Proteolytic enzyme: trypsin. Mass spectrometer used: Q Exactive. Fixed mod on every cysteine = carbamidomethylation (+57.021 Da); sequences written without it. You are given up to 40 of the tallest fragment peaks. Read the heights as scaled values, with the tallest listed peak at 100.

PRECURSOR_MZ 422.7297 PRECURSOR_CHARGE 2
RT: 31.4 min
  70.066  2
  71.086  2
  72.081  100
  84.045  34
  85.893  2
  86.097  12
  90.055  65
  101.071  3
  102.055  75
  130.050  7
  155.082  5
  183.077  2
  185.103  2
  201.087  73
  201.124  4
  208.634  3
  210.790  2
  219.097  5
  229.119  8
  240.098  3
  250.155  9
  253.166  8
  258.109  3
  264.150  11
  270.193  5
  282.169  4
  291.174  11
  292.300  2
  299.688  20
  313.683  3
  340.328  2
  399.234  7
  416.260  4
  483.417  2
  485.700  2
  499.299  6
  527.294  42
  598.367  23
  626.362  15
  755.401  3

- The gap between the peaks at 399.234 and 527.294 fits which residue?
  For a gap of 128.060, the match is glutamine (Q), with residue mass 128.059.

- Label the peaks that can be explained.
  y1: 90.055
y2: 219.097
b2: 270.193
b3: 399.234
b4: 527.294
b4^2: 264.150
b5: 626.362
b5^2: 313.683
b6: 755.401
y2-18: 201.087
b2-17: 253.166
a4: 499.299
a5: 598.367
int VE-28: 201.124
int VE: 229.119
int EQ-18: 240.098
int EQ: 258.109
Imm-V: 72.081
Imm-E-18: 84.045
Imm-L/I: 86.097
Imm-Q: 101.071
Imm-E: 102.055

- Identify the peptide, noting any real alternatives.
  LREQVEA (0.98)